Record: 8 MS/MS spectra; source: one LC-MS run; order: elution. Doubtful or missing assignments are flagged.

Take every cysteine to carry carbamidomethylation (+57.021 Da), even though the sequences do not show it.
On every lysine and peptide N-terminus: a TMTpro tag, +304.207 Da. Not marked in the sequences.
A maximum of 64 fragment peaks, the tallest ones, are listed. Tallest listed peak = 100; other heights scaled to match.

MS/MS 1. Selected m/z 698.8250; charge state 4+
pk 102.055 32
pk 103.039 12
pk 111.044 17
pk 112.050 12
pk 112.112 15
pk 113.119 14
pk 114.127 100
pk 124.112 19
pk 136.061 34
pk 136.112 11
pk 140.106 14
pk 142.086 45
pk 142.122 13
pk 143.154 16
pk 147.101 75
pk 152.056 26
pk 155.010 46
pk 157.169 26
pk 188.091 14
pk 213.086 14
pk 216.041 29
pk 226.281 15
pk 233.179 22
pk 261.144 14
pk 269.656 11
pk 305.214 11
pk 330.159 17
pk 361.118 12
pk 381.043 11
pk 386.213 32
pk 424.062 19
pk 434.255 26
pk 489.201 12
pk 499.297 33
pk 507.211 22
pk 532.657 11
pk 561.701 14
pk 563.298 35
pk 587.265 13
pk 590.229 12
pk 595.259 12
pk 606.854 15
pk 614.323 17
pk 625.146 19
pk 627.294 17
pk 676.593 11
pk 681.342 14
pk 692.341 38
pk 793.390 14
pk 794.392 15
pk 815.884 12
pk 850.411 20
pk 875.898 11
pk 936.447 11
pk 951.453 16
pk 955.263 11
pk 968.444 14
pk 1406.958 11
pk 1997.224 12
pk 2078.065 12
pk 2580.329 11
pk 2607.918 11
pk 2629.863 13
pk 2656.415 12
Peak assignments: 692.34 [b3]; 563.30 [b2]; 499.30 [y5]; 102.06 [E immonium]; 386.21 [y4]; 216.04 [Y(ph) immonium]; 434.26 [b1]; 850.41 [b5]; 614.32 [y6]; 951.45 [b6]; 793.39 [b4]; 305.21 [cleaved tag]
Proposed sequence: EEETGTEEY(+79.97)M(+15.99)KM(+15.99)DLGPGR
Confidence: near certain

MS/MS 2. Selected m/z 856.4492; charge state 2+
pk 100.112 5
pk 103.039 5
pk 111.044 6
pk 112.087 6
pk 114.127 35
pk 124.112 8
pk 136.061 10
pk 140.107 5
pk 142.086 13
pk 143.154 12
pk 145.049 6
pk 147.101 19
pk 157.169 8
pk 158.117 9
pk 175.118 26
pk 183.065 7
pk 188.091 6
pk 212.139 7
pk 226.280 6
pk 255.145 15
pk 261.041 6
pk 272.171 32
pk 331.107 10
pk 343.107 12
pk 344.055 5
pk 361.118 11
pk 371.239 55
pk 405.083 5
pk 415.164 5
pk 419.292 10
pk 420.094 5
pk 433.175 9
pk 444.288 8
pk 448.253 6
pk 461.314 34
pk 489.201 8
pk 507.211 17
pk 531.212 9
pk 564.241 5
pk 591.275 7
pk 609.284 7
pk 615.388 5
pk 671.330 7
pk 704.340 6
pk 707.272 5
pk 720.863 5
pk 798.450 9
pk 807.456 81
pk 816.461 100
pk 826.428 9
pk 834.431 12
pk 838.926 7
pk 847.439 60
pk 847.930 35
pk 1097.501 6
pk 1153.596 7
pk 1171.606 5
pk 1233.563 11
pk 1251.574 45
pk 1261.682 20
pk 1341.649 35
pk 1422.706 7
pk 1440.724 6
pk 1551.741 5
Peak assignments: 807.46 [prec-H3PO4(2+)]; 847.44 [prec-H2O(2+)]; 371.24 [y3]; 1251.57 [y11]; 1341.65 [b9]; 847.93 [prec-NH3(2+)]; 461.31 [b1]; 272.17 [y2]; 175.12 [y1]; 255.15 [y2-NH3]; 1233.56 [y11-H2O]; 671.33 [b9(2+)]; 1422.71 [b10-H2O]; 1097.50 [y9]; 1440.72 [b10]; 112.09 [R-NH3 immonium]; 720.86 [b10(2+)]; 615.39 [b3]
Proposed sequence: RPGPGTLY(+79.97)DVPR
Confidence: very likely

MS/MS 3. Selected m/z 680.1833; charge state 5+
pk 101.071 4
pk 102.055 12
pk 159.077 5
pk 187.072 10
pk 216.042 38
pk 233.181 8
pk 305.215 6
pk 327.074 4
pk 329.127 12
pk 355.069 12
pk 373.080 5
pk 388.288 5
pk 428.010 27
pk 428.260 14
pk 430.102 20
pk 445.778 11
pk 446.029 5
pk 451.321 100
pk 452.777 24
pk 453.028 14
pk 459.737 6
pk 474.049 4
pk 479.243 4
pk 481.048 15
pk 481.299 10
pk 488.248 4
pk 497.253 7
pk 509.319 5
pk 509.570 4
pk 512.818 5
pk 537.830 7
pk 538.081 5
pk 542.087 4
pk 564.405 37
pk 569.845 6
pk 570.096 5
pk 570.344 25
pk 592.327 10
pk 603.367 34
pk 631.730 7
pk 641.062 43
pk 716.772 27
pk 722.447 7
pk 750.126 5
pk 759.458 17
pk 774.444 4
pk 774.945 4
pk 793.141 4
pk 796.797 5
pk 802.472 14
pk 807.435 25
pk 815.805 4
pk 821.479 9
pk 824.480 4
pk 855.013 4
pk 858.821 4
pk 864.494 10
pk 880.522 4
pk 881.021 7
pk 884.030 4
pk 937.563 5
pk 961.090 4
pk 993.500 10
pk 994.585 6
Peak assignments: 451.32 [y1]; 216.04 [Y(ph) immonium]; 305.22 [cleaved tag]; 509.32 [y8(3+)]
Proposed sequence: TY(+79.97)HMVGLAYPAAVIVTLKDVDK
Confidence: long shot
Other possibilities: TYHMVGLAY(+79.97)PAAVIVTLKDVDK - long shot
Same sequence; the site is what is uncertain.

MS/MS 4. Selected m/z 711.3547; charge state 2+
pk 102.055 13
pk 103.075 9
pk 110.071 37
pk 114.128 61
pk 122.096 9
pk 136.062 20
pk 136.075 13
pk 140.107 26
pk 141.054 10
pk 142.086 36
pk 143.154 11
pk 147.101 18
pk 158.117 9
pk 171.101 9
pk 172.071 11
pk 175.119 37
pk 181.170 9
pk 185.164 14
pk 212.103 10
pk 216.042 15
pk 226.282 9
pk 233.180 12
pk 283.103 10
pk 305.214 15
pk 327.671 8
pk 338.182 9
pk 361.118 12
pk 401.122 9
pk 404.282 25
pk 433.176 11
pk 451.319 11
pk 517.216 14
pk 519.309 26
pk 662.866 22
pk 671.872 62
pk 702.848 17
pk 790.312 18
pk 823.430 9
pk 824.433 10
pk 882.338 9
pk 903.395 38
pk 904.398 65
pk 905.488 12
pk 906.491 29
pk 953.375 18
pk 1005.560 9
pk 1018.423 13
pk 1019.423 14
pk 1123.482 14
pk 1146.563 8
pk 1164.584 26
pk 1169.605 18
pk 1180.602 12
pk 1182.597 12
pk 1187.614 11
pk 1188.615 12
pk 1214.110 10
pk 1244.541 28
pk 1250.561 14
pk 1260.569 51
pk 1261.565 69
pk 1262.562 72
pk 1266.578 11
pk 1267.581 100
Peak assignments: 903.40 [y7]; 175.12 [y1]; 519.31 [b2]; 404.28 [b1]; 790.31 [y6]; 305.21 [cleaved tag]; 216.04 [Y(ph) immonium]; 1019.42 [y8 M+1]; 517.22 [y3]; 1018.42 [y8]; 102.06 [E immonium]; 136.08 [Y immonium]; 905.49 [b6]; 401.12 [y2-NH3]
Proposed sequence: VDLGSEVY(+79.97)R
Confidence: near certain

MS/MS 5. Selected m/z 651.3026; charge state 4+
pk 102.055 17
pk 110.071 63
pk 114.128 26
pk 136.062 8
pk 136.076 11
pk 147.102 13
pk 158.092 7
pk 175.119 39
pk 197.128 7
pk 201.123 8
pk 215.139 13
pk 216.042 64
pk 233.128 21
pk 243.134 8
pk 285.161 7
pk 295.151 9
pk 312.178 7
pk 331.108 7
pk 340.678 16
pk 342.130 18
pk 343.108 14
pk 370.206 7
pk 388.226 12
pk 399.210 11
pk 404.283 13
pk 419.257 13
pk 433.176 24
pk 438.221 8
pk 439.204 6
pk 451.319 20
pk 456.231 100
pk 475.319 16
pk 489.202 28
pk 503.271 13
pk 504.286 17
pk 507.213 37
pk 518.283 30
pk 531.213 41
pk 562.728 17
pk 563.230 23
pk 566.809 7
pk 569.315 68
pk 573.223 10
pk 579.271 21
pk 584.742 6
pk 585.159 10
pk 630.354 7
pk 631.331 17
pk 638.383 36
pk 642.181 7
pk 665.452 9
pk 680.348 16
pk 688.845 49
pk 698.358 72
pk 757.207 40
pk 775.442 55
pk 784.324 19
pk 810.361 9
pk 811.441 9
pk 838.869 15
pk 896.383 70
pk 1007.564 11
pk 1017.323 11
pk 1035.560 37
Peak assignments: 456.23 [y4]; 698.36 [y6]; 896.38 [b12(2+)]; 569.32 [y5]; 216.04 [Y(ph) immonium]; 110.07 [H immonium]; 775.44 [b4]; 688.85 [b9(2+)]; 757.21 [PEDY(+79.97)GD internal]; 175.12 [y1]; 1035.56 [b6]; 638.38 [b3]; 518.28 [b6(2+)]; 784.32 [y13(2+)]; 342.13 [PED internal]; 631.33 [b8(2+)]; 102.06 [E immonium]; 340.68 [y6-H2O(2+)]; 475.32 [b2]; 680.35 [y6-H2O]; 838.87 [b11(2+)]; 215.14 [IE-CO internal]; 404.28 [b1]; 388.23 [b4(2+)]; 136.08 [Y immonium]; 399.21 [y3]; 1007.56 [a6]; 585.16 [PEDY(+79.97) internal]; 811.44 [y7]; 295.15 [y2-NH3]; 810.36 [b10(2+)]; 243.13 [IE internal]; 438.22 [y4-H2O]; 312.18 [y2]; 642.18 [PEDY(+79.97)G internal]; 566.81 [b7(2+)]; 158.09 [y1-NH3]; 285.16 [y5(2+)]; 439.20 [y4-NH3]
Proposed sequence: VAYHPYPEDY(+79.97)GDIEIGSHR
Confidence: near certain

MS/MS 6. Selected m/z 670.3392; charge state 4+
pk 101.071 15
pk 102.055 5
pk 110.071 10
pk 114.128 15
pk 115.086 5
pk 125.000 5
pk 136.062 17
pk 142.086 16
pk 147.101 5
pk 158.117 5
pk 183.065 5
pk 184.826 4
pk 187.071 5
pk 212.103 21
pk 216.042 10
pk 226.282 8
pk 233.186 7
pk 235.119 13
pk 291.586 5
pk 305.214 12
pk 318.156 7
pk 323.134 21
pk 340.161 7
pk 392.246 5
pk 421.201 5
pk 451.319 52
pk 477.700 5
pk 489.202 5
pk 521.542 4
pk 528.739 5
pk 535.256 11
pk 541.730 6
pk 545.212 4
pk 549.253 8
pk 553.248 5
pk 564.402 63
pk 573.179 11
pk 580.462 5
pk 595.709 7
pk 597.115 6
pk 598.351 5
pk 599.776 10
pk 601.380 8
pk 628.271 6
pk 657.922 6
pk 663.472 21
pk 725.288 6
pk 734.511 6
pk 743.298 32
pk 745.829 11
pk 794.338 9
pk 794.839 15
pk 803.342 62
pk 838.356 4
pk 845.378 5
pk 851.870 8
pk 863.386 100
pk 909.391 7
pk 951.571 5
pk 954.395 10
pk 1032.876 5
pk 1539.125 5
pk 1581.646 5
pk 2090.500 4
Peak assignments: 863.39 [b4]; 564.40 [y2]; 803.34 [b10(2+)]; 451.32 [y1]; 743.30 [PHTYED internal]; 663.47 [y3]; 212.10 [PN internal]; 101.07 [Q immonium]; 794.84 [b10-H2O(2+) M+1]; 235.12 [PH internal]; 305.21 [cleaved tag]; 745.83 [b9(2+)]; 599.78 [b7(2+)]; 216.04 [Y(ph) immonium]; 110.07 [H immonium]; 794.34 [b10-H2O(2+)]; 549.25 [b6(2+)]; 851.87 [b11(2+)]; 340.16 [PNQ internal]; 628.27 [PHTYE internal]; 734.51 [y4]; 102.06 [E immonium]; 845.38 [b4-H2O]
Proposed sequence: TY(+79.97)VDPHTYEDPNQAVLK
Confidence: near certain

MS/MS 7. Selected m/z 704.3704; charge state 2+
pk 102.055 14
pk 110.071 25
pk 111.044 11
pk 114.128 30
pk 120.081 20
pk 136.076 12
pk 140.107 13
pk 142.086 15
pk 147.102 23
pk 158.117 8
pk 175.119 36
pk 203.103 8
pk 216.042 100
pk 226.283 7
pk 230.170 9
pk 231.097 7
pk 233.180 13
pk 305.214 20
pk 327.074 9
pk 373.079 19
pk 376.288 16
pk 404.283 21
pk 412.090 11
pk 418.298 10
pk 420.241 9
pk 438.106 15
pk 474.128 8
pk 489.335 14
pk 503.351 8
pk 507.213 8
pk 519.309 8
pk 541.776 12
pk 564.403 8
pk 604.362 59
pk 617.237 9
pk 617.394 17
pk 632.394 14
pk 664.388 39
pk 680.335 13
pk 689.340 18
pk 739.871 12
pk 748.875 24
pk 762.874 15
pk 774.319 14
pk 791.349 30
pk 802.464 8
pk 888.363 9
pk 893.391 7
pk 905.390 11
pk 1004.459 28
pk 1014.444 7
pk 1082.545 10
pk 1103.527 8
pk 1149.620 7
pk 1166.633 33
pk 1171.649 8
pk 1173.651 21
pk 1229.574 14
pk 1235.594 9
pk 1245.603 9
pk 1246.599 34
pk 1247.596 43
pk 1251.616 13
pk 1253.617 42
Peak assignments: 216.04 [Y(ph) immonium]; 175.12 [y1]; 791.35 [y5]; 1004.46 [y7]; 404.28 [b1]; 305.21 [cleaved tag]; 617.39 [b3]; 376.29 [a1]; 774.32 [y5-NH3]; 136.08 [Y immonium]; 905.39 [y6]; 888.36 [y6-NH3]; 503.35 [b2]
Proposed sequence: VVNPYY(+79.97)LR
Confidence: toss-up
Other possibilities: VVNPY(+79.97)YLR - toss-up
Same sequence; the site is what is uncertain.

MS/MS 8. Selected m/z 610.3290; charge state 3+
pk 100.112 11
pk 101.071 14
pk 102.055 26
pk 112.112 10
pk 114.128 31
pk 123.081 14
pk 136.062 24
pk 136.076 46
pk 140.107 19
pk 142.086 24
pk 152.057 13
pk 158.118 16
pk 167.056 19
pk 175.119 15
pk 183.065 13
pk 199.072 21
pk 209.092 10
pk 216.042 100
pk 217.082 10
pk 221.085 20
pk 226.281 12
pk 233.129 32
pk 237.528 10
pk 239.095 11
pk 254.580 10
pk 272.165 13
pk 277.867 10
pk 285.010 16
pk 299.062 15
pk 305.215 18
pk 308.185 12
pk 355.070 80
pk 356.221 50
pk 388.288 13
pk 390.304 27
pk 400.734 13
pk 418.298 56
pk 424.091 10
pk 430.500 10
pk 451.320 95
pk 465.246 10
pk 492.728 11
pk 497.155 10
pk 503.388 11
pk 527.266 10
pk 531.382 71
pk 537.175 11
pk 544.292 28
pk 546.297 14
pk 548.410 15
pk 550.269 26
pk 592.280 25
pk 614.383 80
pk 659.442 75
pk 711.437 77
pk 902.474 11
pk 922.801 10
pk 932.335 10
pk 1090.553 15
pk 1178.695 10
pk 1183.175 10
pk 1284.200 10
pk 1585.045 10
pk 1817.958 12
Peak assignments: 216.04 [Y(ph) immonium]; 451.32 [y1]; 614.38 [y2]; 711.44 [y3]; 659.44 [b3]; 531.38 [b2]; 418.30 [b1]; 356.22 [y3(2+)]; 136.08 [Y immonium]; 390.30 [a1]; 102.06 [E immonium]; 305.22 [cleaved tag]; 101.07 [Q immonium]; 902.47 [b4]; 503.39 [a2]
Proposed sequence: ILQY(+79.97)SEPYK
Confidence: near certain

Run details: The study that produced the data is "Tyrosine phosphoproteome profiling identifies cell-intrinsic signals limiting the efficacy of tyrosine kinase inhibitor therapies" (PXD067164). Organism(s): Homo sapiens. Enzyme used for proteolysis: trypsin. Measured on Orbitrap Exploris 480 (HCD).